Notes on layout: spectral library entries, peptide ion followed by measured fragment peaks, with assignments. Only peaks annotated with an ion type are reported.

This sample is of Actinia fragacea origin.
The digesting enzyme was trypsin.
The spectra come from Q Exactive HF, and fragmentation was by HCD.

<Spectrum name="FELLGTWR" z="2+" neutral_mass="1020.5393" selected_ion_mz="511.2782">
<mzs>102.056 120.081 143.118 159.077 159.092 171.113 175.119 199.181 215.140 227.175 243.135 249.124 260.139 277.118 344.171 361.198 390.202 462.245 501.258 502.238 519.267 615.323 632.351 728.405 745.435 856.464 874.479</mzs>
<intensities>96 999 24 64 70 30 117 75 68 32 38 702 18 730 82 44 129 55 26 42 602 27 535 38 768 51 182</intensities>
<label>"imm E" "imm F" "int. LG-28" "int. GT" "imm W" "int. LG" "y1" "int. LL-28" "int. EL-28" "int. LL" "int. EL" "a2" "y4^2+" "b2" "y2-17" "y2" "b3" "y3" "y4-18" "y4-17" "y4" "y5-17" "y5" "y6-17" "y6" "y7-18" "y7"</label>
</Spectrum>
P(correct): 99%

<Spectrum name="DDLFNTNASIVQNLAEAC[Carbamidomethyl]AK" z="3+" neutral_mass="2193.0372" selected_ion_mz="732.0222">
<mzs>101.072 120.081 129.103 130.087 133.043 147.113 186.088 198.088 200.140 201.087 201.124 203.067 216.098 218.150 228.135 231.062 232.076 243.109 262.119 272.125 287.135 299.171 316.151 325.151 342.178 344.145 356.193 363.166 378.181 401.178 432.155 449.218 455.262 463.219 491.213 493.739 560.249 578.260 605.257 631.286 649.297 688.292 689.282 706.304 762.380 820.345 859.404 873.373 874.359 876.424 891.384 960.403 978.414 986.471 987.455 1004.482 1073.489 1074.478 1086.524 1103.549 1173.546 1216.630 1303.667</mzs>
<intensities>113 175 64 35 33 99 31 33 102 63 56 85 139 118 232 254 50 117 52 50 32 38 119 29 75 446 38 29 256 66 41 369 41 30 86 98 77 367 34 29 999 40 40 64 262 32 65 28 69 465 111 114 55 45 226 283 79 78 57 206 33 48 74</intensities>
<label>"imm Q" "imm F" "y1-18" "y1-17" "imm C(cam)" "y1" "int. NA" "int. NT-18" "y2-18" "int. AE" "y2-17" "a2" "int. NT" "y2" "int. VQ" "b2" "int. AC[Carbamidomethyl]" "int. QN" "int. FN" "int. AEA" "int. TNA" "int. NLA" "a3" "y6^2+" "int. VQN" "b3" "int. QNL" "int. FNT" "y3" "int. NTNA" "int. AEAC[Carbamidomethyl]" "y4" "int. IVQN" "a4" "b4" "y9-18^2+" "y5-18" "y5" "b5" "y6-18" "y6" "b6-18" "b6-17" "b6" "y7" "b7" "y8-17" "b8-18" "b8-17" "y8" "b8" "b9-18" "b9" "y9-18" "y9-17" "y9" "b10-18" "b10-17" "y10-17" "y10" "b11-17" "y11" "y12"</label>
</Spectrum>
P(correct): 99%

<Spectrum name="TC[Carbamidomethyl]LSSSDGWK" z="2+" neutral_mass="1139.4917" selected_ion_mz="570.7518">
<mzs>129.102 130.086 133.042 147.112 159.091 234.089 262.084 333.190 390.211 440.211 592.269 679.301 748.315 766.331 861.406 879.415</mzs>
<intensities>452 294 107 540 102 246 765 125 421 112 126 260 73 999 102 840</intensities>
<label>"y1-18" "y1-17" "imm C(cam)" "y1" "imm W" "a2" "b2" "y2" "y3" "y8^2+" "y5" "y6" "y7-18" "y7" "y8-18" "y8"</label>
</Spectrum>
P(correct): 99%

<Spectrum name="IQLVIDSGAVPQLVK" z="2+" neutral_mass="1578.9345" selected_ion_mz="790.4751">
<mzs>101.072 129.102 130.086 147.113 225.124 228.135 242.150 326.244 339.203 341.219 355.234 359.264 426.308 438.271 454.303 584.376 751.427 811.502 898.535 1013.564 1126.645 1225.712 1338.790</mzs>
<intensities>88 201 85 183 122 92 999 62 118 180 611 75 72 127 149 854 63 88 159 345 422 175 162</intensities>
<label>"imm Q" "y1-18" "y1-17" "y1" "b2-17" "int. GAV" "b2" "int. LVI" "int. PQL" "int. QLV" "b3" "y3" "a4" "int. VPQL" "b4" "y5" "b7-18" "y8" "y9" "y10" "y11" "y12" "y13"</label>
</Spectrum>
P(correct): 99%

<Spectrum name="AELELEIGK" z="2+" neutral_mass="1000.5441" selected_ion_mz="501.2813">
<mzs>102.056 129.103 130.087 143.118 147.113 171.113 173.092 186.124 187.108 201.087 204.135 286.177 299.208 300.156 314.171 317.219 354.166 356.218 372.177 401.239 413.239 428.251 443.214 446.261 485.260 541.333 559.345 670.377 688.387 783.460 801.471 912.503 930.513</mzs>
<intensities>352 171 54 18 110 20 999 63 21 816 371 14 14 25 84 422 93 137 174 16 22 67 27 181 212 15 414 92 405 13 520 30 37</intensities>
<label>"imm E" "y1-18" "y1-17" "int. IG-28" "y1" "int. IG" "a2" "y2-18" "y2-17" "b2" "y2" "a3" "y3-18" "int. EIG" "b3" "y3" "int. ELE-18" "int. LEL" "int. ELE" "y7^2+" "int. LEIG" "y4-18" "b4" "y4" "int. ELEL" "y5-18" "y5" "y6-18" "y6" "y7-18" "y7" "y8-18" "y8"</label>
</Spectrum>
P(correct): 99%

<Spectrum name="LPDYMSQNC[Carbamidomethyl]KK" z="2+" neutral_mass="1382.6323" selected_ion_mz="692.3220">
<mzs>101.071 129.102 130.086 133.043 136.076 147.113 183.149 211.144 275.207 326.170 376.150 435.237 461.237 489.235 507.191 529.739 549.278 587.255 627.267 635.781 677.336 683.807 764.370 895.410 1058.469 1173.496 1270.544</mzs>
<intensities>82 448 109 75 112 257 193 91 82 163 309 93 145 75 80 135 85 133 106 999 121 75 515 358 366 448 195</intensities>
<label>"imm Q" "y1-18" "y1-17" "imm C(cam)" "imm Y" "y1" "a2" "b2" "y2" "b3" "int. PDY" "y3" "a4" "b4" "int. PDYM" "y8^2+" "y4" "y9^2+" "y10-17^2+" "y10^2+" "y5" "precursor-17^2+" "y6" "y7" "y8" "y9" "y10"</label>
</Spectrum>
P(correct): 99%